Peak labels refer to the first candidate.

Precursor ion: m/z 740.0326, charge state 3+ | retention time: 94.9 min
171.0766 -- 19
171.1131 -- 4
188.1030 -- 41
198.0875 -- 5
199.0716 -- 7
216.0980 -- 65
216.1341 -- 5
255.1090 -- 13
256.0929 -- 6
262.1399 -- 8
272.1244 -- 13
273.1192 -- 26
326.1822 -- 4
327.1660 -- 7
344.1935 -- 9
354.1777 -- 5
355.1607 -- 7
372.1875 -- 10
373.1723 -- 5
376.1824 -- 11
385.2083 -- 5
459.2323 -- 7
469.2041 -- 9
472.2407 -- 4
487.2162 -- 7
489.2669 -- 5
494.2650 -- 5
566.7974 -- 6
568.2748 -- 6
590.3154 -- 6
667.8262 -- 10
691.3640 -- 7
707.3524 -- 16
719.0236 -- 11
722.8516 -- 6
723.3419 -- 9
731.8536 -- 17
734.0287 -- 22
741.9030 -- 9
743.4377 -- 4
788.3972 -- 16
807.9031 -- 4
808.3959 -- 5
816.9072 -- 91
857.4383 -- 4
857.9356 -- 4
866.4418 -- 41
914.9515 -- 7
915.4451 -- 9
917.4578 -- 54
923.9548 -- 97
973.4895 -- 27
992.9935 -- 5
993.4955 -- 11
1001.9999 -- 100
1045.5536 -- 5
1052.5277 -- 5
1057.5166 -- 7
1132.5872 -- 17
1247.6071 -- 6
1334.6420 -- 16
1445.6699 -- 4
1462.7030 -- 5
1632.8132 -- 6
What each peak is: [(171.11, "internal GL"), (188.10, "a2"), (198.09, "b2-H2O"), (199.07, "b2-NH3"), (216.10, "b2"), (216.13, "internal SK"), (255.11, "b3-H2O"), (256.09, "b3-NH3"), (262.14, "y2"), (272.12, "internal GVD"), (273.12, "b3"), (344.19, "a4"), (354.18, "b4-H2O"), (355.16, "b4-NH3"), (372.19, "b4"), (373.17, "internal TGVD"), (376.18, "y3"), (385.21, "internal DVGL"), (459.23, "y8++"), (469.20, "b5-H2O"), (472.24, "y4-NH3"), (487.22, "b5"), (489.27, "y4"), (566.80, "y10++"), (568.27, "b6-H2O"), (590.32, "y5"), (667.83, "y12++"), (691.36, "y6"), (722.85, "y13-H2O++"), (723.34, "y13-NH3++"), (731.85, "y13++"), (734.03, "parent-H2O+++"), (788.40, "y14++"), (807.90, "y15-H2O++"), (808.40, "y15-NH3++"), (816.91, "y15++"), (857.44, "y16-H2O++"), (857.94, "y16-NH3++"), (866.44, "y16++"), (914.95, "y17-H2O++"), (915.45, "y17-NH3++"), (917.46, "y8"), (923.95, "y17++"), (973.49, "y18++"), (992.99, "y19-H2O++"), (993.50, "y19-NH3++"), (1002.00, "y19++"), (1045.55, "y9"), (1052.53, "y20++"), (1132.59, "y10"), (1247.61, "y11"), (1334.64, "y12"), (1445.67, "y13-NH3"), (1462.70, "y13"), (1632.81, "y15")]
Likeliest peptide: NTGVDVGLQSDSKPETTLNDK
Certainty: firm
Elemental formula: C91H152N26O38 | Explained intensity: 92% | Backbone bonds with an ion: 18 of 20 | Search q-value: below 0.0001 | Stretches of unproven order: P14-E15, D20-K21

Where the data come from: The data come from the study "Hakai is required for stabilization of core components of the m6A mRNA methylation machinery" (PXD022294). Species: Drosophila melanogaster. Experimental condition: strain: S2R+; material: cells; genotype: control knockdown (lacZ dsRNA). Digestion was done with trypsin. Acquisition: HCD on Q Exactive Plus.